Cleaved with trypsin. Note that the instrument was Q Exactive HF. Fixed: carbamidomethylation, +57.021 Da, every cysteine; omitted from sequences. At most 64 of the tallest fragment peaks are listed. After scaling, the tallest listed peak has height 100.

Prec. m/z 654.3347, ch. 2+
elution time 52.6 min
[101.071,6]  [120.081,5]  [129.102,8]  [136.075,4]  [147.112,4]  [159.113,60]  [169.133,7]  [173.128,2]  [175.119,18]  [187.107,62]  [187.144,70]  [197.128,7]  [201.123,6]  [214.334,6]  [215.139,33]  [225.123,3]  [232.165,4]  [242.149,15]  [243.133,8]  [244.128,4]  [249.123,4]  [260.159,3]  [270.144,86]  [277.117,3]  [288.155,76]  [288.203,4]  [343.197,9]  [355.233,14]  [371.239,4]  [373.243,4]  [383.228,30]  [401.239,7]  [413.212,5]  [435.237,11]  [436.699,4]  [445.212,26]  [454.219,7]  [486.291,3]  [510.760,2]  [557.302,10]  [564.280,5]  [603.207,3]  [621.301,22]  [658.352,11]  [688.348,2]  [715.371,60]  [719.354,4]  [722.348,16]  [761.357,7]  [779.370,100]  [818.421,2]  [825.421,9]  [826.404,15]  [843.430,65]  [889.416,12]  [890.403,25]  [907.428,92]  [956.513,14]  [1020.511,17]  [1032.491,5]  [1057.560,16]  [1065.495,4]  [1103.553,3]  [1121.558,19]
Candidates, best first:
1) SVTIQGTGEM[Oxidation]IR: 99%
PTMs: oxidation on M10
Precursor mass error: -0.2 ppm
Cleavages seen: 10 of 11
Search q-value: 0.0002
Taxon: Stylophora pistillata
Measured neutral mass: 1306.655 Da
Residues whose order the peaks leave open: S1-V2
Annotation:
175.119	y1+
288.203	y2+
435.237	y3+
564.280	y4+
621.301	y5+
722.348	y6+
779.370	y7+
907.428	y8+
454.219	y8++
1020.511	y9+
510.760	y9++
1121.558	y10+
187.107	b2+
288.155	b3+
401.239	b4+
371.239	y3-CH4SO+
557.302	y5-CH4SO+
658.352	y6-CH4SO+
715.371	y7-CH4SO+
761.357	y7-H2O+
843.430	y8-CH4SO+
889.416	y8-H2O+
890.403	y8-NH3+
445.212	y8-H2O++
956.513	y9-CH4SO+
1057.560	y10-CH4SO+
1103.553	y10-H2O+
270.144	b3-H2O+
383.228	b4-H2O+
159.113	a2+
260.159	a3+
373.243	a4+
173.128	int. VT-CO
187.144	int. TI-CO
197.128	int. TI-H2O
201.123	int. VT
215.139	int. TI
242.149	int. IQ
343.197	int. TIQ
101.071	Imm-Q